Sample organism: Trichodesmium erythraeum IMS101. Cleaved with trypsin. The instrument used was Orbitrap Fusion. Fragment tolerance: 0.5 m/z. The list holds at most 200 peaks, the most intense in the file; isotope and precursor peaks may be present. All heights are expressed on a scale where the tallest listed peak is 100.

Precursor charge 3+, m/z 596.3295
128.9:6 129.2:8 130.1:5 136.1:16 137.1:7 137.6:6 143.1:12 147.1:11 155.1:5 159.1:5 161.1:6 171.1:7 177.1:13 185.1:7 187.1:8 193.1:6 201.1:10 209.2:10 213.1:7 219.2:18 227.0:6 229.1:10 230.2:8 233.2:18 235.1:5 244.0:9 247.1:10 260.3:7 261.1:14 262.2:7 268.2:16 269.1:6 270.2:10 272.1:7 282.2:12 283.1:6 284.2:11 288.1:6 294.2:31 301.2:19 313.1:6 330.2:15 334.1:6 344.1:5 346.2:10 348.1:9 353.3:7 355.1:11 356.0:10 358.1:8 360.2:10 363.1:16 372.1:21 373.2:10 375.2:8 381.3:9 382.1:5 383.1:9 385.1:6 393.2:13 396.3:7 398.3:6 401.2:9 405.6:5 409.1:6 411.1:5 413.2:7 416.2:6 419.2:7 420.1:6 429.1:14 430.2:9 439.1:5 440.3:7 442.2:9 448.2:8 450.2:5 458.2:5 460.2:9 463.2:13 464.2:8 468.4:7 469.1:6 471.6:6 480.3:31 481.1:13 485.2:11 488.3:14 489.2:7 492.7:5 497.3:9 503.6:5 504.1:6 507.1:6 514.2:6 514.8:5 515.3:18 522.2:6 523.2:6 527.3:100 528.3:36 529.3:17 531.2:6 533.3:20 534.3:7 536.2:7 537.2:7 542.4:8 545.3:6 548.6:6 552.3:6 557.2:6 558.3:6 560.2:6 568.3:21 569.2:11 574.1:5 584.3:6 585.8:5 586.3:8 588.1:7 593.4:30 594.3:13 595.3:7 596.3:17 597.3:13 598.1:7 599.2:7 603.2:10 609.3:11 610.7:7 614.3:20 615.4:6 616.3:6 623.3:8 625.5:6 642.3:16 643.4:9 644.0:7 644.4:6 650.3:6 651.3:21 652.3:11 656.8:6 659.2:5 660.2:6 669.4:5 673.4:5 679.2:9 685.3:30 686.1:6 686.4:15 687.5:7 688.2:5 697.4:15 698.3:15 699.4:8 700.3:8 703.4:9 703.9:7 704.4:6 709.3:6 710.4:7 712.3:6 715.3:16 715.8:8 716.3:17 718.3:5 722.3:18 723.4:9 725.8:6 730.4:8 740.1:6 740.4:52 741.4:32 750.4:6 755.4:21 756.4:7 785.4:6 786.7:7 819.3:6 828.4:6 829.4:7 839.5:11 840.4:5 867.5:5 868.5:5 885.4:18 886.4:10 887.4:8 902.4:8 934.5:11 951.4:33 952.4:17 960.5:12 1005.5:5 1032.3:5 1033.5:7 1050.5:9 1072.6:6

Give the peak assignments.
136.1 [imm Y]; 147.1 [y1]; 209.2 [b2]; 260.3 [y2]; 372.1 [b3]; 480.3 [y9 2+]; 485.2 [b4]; 527.3 [y5]; 528.3 [y5 M+1]; 568.3 [b5-H2O]; 586.3 [b5]; 642.3 [y6]; 643.4 [y6 M+1]; 679.2 [b12 2+]; 715.3 [b6]; 755.4 [y7]; 756.4 [y7 M+1]; 828.4 [b7]; 885.4 [b8]; 886.4 [b8 M+1]; 902.4 [y8]; 1072.6 [y10]

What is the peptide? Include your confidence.
AHYLTELGFLDPGLIK [99%]

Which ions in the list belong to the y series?
y1, y2, y5, y6, y7, y8, y9 and y10.

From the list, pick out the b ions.
b2, b3, b4, b5, b6, b7, b8 and b12.

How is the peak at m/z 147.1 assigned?
m/z 147.1 = y1; the last residue (K), charge 1+.

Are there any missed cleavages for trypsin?
Zero missed sites.